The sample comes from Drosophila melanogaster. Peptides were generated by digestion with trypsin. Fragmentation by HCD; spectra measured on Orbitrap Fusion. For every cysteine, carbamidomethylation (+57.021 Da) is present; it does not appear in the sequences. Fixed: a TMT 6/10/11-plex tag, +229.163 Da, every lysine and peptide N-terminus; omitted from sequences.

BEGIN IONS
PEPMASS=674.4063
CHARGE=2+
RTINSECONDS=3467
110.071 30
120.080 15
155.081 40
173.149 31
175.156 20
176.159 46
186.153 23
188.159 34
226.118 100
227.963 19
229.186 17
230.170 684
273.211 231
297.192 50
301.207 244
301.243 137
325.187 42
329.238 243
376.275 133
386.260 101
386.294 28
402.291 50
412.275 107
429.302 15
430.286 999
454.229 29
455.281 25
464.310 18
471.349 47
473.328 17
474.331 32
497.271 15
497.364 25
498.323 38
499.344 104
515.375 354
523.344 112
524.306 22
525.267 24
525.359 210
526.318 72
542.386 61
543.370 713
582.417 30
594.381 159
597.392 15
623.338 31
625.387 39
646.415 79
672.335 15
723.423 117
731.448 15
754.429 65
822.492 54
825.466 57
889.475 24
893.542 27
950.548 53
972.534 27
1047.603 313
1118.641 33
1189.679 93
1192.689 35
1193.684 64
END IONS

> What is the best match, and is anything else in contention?
APGAVEAFK
Probability correct: 99%

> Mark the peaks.
m/z 230.170: tag ion
m/z 1047.603: y8
m/z 301.207: b1
m/z 273.211: a1
m/z 594.381: y3
m/z 376.275: y1
m/z 723.423: y4
m/z 523.344: y2
m/z 226.118: PGA internal
m/z 526.318: b4
m/z 754.429: b6
m/z 825.466: b7
m/z 822.492: y5
m/z 950.548: y7
m/z 325.187: PGAV internal
m/z 625.387: b5
m/z 498.323: a4
m/z 454.229: PGAVE internal
m/z 972.534: b8
m/z 455.281: b3
m/z 525.267: PGAVEA internal
m/z 524.306: y8 2+
m/z 120.080: imm(F)
m/z 597.392: a5

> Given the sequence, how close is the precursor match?
From the calculated m/z, 674.4055, an error of +1.2 ppm follows.

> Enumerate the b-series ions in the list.
b1, b3, b4, b5, b6, b7 and b8.

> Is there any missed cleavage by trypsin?
None present.

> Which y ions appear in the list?
y1, y2, y3, y4, y5, y7 and y8.